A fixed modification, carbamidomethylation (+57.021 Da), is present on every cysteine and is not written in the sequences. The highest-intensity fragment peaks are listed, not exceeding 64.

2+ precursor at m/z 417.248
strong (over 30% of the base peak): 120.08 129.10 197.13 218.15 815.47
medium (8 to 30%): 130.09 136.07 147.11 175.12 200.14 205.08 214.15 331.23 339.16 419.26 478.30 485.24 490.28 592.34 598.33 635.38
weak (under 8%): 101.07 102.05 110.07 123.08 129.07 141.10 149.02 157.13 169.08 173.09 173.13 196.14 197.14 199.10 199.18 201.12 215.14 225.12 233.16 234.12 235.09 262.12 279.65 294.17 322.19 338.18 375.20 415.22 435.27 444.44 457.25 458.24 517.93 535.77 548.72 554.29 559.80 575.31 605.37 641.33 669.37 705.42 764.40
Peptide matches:
- QLNFLAK - 99%
Mods: none; Elemental formula: C39H64N10O10; Intensity explained: 49%; Bonds covered: 6 of 6; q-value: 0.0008; Protein match: Scaffold protein ILK (Ilk, O55222); Organism: Mus musculus
Ion assignments: 147.11 (y1); 218.15 (y2); 331.23 (y3); 478.30 (y4); 592.34 (y5); 705.42 (y6); 129.10 (y1-H2O); 130.09 (y1-NH3); 200.14 (y2-H2O); 201.12 (y2-NH3); 575.31 (y5-NH3); 225.12 (b2-NH3); 338.18 (b3-H2O); 339.16 (b3-NH3); 485.24 (b4-H2O); 598.33 (b5-H2O); 101.07 (a1); 214.15 (a2); 234.12 (int. NF-CO); 262.12 (int. NF); 375.20 (int. LNF); 120.08 (immonium F)

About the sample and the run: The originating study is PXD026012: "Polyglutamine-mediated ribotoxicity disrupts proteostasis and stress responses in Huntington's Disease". The study covers Homo sapiens and Mus musculus. enzyme=trypsin. The peak lists were processed by MaxQuant, which moves fragments of known charge to their 1+ m/z.